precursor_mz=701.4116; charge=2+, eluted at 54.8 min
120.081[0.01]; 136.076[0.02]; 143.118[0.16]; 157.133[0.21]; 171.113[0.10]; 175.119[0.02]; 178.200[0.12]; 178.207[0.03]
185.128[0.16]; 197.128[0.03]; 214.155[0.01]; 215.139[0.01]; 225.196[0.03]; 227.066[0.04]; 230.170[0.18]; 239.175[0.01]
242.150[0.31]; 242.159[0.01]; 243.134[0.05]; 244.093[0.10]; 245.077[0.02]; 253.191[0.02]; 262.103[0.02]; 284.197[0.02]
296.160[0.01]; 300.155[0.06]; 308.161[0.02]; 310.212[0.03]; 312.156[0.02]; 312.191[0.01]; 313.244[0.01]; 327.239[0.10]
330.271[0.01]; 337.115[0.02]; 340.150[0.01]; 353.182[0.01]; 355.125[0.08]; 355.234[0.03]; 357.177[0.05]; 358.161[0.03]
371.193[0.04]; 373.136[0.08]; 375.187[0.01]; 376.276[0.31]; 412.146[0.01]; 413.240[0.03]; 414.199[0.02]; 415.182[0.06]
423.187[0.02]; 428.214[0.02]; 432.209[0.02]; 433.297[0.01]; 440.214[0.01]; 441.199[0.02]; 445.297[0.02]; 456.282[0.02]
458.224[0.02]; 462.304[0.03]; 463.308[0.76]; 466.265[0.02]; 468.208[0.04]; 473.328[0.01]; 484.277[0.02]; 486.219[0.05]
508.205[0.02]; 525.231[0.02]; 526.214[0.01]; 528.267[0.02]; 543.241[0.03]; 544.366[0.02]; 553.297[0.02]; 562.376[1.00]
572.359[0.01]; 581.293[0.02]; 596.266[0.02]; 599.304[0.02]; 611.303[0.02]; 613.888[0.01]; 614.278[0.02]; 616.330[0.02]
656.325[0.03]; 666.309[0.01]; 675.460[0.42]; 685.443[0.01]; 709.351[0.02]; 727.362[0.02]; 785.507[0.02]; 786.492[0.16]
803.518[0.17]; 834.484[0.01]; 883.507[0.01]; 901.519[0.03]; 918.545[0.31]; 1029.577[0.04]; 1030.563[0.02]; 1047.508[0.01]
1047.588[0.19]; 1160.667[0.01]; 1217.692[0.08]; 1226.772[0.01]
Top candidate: AIGLEDQIVSK[TMT6plex]
Reliability: 99%
Runners-up: none
Modified residues: a TMT 6/10/11-plex tag on K11 | Molecular formula: C59[13C]4H109N14[15N]O20 | Theoretical neutral mass: 1400.8078 Da | Error: +0.6 ppm | Share of listed intensity explained: 84% | Cleavages seen: 9 of 10 | Neutral mass: 1400.809 Da
Labelled peaks:
- y1, 376.276
- y2, 463.308
- y3, 562.376
- y4, 675.460
- y5, 803.518
- y6, 918.545
- y7, 1047.588
- y8, 1160.667
- y9, 1217.692
- b2, 185.128
- b3, 242.150
- b4, 355.234
- b5, 484.277
- b6, 599.304
- b7, 727.362
- y2-H2O, 445.297
- y3-H2O, 544.366
- y5-H2O, 785.507
- y5-NH3, 786.492
- y6-NH3, 901.519
- y7-H2O, 1029.577
- y7-NH3, 1030.563
- b5-H2O, 466.265
- b6-H2O, 581.293
- b7-H2O, 709.351
- a2, 157.133
- a3, 214.155
- a4, 327.239
- a5, 456.282
- int(IG-CO), 143.118
- int(IG), 171.113
- int(LE-CO), 215.139
- int(ED-H2O), 227.066
- int(LE), 243.134
- int(DQ), 244.093
- int(ED), 245.077
- int(IGL), 284.197
- int(GLE), 300.155
- int(LED-H2O), 340.150
- int(EDQ-H2O), 355.125
- int(DQI), 357.177
- int(LED), 358.161
- int(EDQ), 373.136
- int(IGLE), 413.240
- int(GLED), 415.182
- int(LEDQ), 486.219
- tag ion, 230.170

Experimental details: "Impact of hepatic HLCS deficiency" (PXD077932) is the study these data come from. The sample comes from Mus musculus. Conditions of this sample: run type: fraction series; material: liver; genotype: Hlcs floxed; time: 24 h fasted; tmt mix: eGFP-injected control and iCre-injected Hlcs liver knockout; fraction: 18. Enzyme: trypsin. MS instrument: Orbitrap Fusion Lumos | fragmentation: HCD.